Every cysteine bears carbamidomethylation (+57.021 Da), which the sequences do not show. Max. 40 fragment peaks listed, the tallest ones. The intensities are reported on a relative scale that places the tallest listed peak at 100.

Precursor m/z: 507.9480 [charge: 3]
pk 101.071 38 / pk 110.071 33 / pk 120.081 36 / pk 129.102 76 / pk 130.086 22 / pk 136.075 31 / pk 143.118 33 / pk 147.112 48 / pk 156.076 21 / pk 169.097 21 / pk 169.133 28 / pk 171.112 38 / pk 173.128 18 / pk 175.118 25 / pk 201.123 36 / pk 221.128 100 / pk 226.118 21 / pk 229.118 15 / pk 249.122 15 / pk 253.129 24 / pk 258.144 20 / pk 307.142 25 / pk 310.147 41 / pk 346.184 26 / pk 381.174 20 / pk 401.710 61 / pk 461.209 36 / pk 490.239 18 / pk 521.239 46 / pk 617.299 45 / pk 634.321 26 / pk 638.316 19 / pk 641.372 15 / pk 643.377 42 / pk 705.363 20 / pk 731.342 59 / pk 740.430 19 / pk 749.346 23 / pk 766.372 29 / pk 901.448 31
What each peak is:
imm. Q: 101.071
y(1)-H2O: 129.102
y(1)-NH3: 130.086
y(1): 147.112
a(2): 169.133
y(4)-NH3^2+: 201.123
b(6)-H2O: 634.321
y(6): 643.377
ID: PVDKPDVQPQLGTK
Match confidence: weak
Precursor neutral mass: 1520.822 Da

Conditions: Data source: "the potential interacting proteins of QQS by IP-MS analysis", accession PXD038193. The biological material was derived from Arabidopsis thaliana. Protein digestion was performed with trypsin. Spectra from LTQ, fragmentation method HCD.